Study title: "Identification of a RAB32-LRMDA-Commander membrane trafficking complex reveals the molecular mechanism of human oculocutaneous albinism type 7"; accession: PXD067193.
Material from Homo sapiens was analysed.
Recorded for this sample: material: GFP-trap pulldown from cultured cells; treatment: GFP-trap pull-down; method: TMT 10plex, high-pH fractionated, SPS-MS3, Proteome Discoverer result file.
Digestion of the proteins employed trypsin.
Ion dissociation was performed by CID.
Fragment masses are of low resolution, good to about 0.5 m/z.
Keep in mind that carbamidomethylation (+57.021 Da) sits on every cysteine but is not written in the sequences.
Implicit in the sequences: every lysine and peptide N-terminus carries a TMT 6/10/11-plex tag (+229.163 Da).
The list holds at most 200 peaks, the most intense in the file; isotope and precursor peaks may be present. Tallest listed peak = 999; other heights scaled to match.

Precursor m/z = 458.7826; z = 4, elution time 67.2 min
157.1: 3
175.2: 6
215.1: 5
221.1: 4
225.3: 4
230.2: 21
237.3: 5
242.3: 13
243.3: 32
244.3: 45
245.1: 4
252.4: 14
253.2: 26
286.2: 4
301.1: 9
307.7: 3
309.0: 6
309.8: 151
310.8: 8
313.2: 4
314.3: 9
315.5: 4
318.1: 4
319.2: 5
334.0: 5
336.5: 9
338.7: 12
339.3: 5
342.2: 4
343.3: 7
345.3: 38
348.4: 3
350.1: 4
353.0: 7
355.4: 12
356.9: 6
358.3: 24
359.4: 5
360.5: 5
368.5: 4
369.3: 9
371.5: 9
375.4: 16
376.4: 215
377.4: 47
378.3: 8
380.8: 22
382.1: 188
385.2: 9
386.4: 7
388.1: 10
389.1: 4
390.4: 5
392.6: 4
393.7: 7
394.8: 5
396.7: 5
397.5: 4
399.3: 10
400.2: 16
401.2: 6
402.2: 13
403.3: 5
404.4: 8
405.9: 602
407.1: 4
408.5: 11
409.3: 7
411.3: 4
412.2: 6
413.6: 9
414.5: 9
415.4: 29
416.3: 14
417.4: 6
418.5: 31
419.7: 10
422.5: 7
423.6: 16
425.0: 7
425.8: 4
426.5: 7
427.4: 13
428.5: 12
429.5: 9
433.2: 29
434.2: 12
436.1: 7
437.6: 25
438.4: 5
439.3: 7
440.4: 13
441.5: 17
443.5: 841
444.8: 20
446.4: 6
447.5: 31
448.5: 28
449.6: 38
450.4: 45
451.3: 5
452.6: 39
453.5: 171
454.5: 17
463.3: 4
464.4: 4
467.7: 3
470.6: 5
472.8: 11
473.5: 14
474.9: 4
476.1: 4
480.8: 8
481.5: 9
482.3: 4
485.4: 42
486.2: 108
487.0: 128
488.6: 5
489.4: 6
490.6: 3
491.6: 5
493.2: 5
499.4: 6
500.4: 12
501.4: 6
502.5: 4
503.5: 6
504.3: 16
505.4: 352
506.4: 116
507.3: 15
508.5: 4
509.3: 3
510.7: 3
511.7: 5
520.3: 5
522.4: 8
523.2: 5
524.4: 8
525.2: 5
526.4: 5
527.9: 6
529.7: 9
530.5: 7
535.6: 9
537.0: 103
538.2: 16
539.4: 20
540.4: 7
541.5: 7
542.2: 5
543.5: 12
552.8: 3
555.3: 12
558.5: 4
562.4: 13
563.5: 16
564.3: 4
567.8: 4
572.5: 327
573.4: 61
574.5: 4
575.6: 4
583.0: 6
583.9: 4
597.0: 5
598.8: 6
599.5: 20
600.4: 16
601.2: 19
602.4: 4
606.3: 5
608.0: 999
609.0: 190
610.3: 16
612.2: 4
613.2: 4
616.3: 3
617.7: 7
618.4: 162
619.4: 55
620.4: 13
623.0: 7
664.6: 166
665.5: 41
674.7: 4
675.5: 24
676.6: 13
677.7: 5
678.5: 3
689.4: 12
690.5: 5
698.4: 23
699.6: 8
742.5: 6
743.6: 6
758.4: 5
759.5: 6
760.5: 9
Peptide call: LDKEQAALEK (confidence 0.99)
Modifications: only the fixed ones
Molecular formula: C73[13C]12H145N16[15N]3O24
Matched intensity: 41%
Bonds covered: 5 of 9
Stretches of unproven order: L1-Q5
Annotation:
253.2 → y2^2
309.8 → y3^2
345.3 → y4^2
376.4 → y1
377.4 → y1 iso1
380.8 → y5^2
505.4 → y2
506.4 → y2 iso1
537.0 → b5^2
572.5 → b6^2
608.0 → b7^2
618.4 → y3
619.4 → y3 iso1
664.6 → b8^2